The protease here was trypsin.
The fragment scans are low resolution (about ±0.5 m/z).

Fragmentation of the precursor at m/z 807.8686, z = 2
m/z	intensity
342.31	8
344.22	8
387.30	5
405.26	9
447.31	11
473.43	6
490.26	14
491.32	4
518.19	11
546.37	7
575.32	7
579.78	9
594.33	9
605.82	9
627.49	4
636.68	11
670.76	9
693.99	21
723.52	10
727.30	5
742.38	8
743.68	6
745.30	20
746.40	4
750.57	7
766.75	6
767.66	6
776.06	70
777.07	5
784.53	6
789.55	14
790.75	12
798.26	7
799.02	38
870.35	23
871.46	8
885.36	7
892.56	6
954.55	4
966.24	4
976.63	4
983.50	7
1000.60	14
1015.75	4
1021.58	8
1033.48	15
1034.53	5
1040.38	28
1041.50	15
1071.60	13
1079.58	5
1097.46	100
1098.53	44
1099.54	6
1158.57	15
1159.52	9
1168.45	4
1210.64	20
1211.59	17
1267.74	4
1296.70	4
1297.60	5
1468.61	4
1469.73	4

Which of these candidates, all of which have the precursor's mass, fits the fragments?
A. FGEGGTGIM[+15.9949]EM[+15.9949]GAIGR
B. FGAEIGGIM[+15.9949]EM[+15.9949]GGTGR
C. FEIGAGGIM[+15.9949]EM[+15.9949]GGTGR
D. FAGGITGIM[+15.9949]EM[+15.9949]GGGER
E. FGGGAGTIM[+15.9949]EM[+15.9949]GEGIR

Final answer: B, FGAEIGGIM[+15.9949]EM[+15.9949]GGTGR. Matched b and y fragment ions: 2 for A, 17 for B, 13 for C, 1 for D and 4 for E.

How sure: firm, 99%
Annotated peaks: 447.31 [y(5)], 594.33 [y(6)], 723.52 [y(7)], 870.35 [y(8)], 983.50 [y(9)], 1040.38 [y(10)], 1097.46 [y(11)], 1210.64 [y(12)], 605.82 [y(12)²⁺], 670.76 [y(13)²⁺], 405.26 [b(4)], 518.19 [b(5)], 575.32 [b(6)], 745.30 [b(8)], 892.56 [b(9)], 1021.58 [b(10)], 1168.45 [b(11)], 1079.58 [y(11)-H2O], 387.30 [b(4)-H2O], 727.30 [b(8)-H2O], 490.26 [a(5)], 799.02 [p-H2O²⁺], 746.40 [b(8)+i], 871.46 [y(8)+i], 1041.50 [y(10)+i], 1098.53 [y(11)+i], 1211.59 [y(12)+i]